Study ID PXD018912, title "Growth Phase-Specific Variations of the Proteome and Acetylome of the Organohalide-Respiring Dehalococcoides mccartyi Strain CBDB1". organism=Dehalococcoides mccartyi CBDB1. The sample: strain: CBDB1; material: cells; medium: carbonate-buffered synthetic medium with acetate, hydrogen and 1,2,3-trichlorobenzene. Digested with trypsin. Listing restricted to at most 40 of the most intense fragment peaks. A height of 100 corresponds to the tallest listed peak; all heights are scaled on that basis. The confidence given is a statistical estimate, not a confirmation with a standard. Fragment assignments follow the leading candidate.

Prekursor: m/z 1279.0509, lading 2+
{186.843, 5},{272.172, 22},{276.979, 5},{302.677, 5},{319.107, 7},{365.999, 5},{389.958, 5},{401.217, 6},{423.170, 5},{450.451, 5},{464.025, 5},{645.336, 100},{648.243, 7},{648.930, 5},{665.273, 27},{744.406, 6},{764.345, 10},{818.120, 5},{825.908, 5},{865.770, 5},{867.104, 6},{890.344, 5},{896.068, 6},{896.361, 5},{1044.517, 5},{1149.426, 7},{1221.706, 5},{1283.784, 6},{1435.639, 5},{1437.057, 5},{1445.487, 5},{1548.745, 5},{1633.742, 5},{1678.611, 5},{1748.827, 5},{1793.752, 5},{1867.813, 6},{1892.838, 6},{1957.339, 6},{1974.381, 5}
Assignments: 272.172 [y2], 319.107 [b2], 401.217 [y3], 423.170 [internal-M(ox)FQ], 645.336 [y5], 648.243 [b5-17], 665.273 [b5], 744.406 [y6], 764.345 [b6], 1633.742 [y14], 1793.752 [y15], 1892.838 [y16]
Candidate: (carb)-QM(ox)FQAVC(cam)AQC(cam)GQDTEVPFEPR
Confidence: tentative
Other candidates: none close
Measured neutral mass: 2556.087 Da